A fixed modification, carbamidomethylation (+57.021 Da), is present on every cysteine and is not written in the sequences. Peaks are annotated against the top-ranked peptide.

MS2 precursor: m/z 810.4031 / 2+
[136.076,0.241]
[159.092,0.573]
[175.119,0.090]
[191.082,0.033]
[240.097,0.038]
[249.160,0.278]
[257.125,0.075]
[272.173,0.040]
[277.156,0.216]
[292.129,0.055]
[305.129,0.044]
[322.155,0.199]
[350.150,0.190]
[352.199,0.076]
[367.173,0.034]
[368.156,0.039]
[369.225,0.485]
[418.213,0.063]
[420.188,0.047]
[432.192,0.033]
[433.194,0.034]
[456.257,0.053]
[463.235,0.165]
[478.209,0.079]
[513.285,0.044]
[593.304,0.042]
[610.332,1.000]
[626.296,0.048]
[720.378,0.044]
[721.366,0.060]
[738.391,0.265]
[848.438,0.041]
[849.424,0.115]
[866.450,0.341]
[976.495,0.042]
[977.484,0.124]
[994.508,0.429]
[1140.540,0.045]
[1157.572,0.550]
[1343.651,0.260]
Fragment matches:
| m/z | ion |
|---|---|
| 136.076 | imm(Y) |
| 159.092 | imm(W) |
| 175.119 | y1 |
| 249.160 | a2 |
| 257.125 | internal QQ |
| 272.173 | y2 |
| 277.156 | b2 |
| 292.129 | internal YQ |
| 322.155 | internal YW-CO |
| 350.150 | internal YW |
| 352.199 | y3-NH3 |
| 369.225 | y3 |
| 420.188 | internal YQQ |
| 456.257 | y4 |
| 463.235 | b3 |
| 478.209 | internal WYQ |
| 593.304 | y6-NH3 |
| 610.332 | y6 |
| 626.296 | b4 |
| 720.378 | y7-H2O |
| 721.366 | y7-NH3 |
| 738.391 | y7 |
| 848.438 | y8-H2O |
| 849.424 | y8-NH3 |
| 866.450 | y8 |
| 976.495 | y9-H2O |
| 977.484 | y9-NH3 |
| 994.508 | y9 |
| 1140.540 | y10-NH3 |
| 1157.572 | y10 |
| 1343.651 | y11 |
Best candidate: IYWYQQQPGSPPR (confidence 0.99)
Chemical formula: C76H106N20O20
Theoretical neutral mass: 1618.7892 Da
Precursor mass error: +1.5 ppm
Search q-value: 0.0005
Precursor neutral mass: 1618.792 Da
Specificity: one end was not made by the enzyme

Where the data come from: organism=Ursus arctos arctos. EDTA plasma denatured with deoxycholate, reduced, alkylated, 50K MWCO filtration, permeate trypsin digested, StageTip desalted; nanoLC (C18, 60 min gradient) Q Exactive HF, data-dependent top-20 HCD, positive mode. Sample details: material: blood plasma (EDTA); extract: 50K MWCO filter permeate. The protease here was trypsin. Measured on Q Exactive HF (HCD).